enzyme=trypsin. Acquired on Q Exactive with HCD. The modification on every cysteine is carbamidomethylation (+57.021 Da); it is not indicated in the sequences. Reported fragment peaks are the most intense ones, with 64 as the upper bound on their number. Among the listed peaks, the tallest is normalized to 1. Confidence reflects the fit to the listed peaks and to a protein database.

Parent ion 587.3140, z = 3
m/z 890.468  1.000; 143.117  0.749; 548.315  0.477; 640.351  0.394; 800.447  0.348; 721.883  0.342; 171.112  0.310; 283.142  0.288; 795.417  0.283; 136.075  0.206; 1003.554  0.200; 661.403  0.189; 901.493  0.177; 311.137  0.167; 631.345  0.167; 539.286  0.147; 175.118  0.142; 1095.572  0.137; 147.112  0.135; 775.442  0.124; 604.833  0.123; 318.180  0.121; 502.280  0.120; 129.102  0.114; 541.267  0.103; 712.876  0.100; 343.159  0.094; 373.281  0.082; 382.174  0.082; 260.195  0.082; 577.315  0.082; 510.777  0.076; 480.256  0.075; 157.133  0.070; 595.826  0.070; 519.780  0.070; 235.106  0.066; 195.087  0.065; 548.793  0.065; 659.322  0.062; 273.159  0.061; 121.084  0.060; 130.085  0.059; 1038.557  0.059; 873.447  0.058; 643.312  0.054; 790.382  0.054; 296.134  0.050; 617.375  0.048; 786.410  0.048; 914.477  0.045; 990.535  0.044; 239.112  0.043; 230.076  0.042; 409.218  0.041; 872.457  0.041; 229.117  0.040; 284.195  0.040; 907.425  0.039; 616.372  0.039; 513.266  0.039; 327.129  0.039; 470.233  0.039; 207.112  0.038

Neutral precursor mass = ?
Multiplying (m/z − 1.00728) by 3 gives a neutral mass of 1758.920 Da.

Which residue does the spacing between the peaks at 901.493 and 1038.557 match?
The spacing comes out at 137.064. That corresponds to histidine (H), residue mass 137.059.

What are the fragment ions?
129.102 y1-H2O; 130.085 y1-NH3; 136.075 imm(Y); 143.117 a2; 147.112 y1; 171.112 b2; 195.087 int. GH; 207.112 int. YA-CO; 229.117 int. DL; 235.106 int. YA; 239.112 int. HT; 260.195 y2; 283.142 int. FY-CO; 296.134 int. GHT; 311.137 int. FY; 318.180 b3; 373.281 y3; 382.174 int. FYA; 409.218 int. IGHT; 510.777 y9-H2O^2; 519.780 y9^2; 539.286 y10-H2O^2; 595.826 y11-H2O^2; 604.833 y11^2; 631.345 y12-H2O^2; 640.351 y12^2; 712.876 y13-H2O^2; 721.883 y13^2; 786.410 y14-H2O^2; 795.417 y14^2; 800.447 y7; 901.493 y8; 1038.557 y9; 1095.572 y10

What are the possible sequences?
GLFYAIGHTPNTDLLK
Confidence in the match: 99%
Lower-ranked matches: none close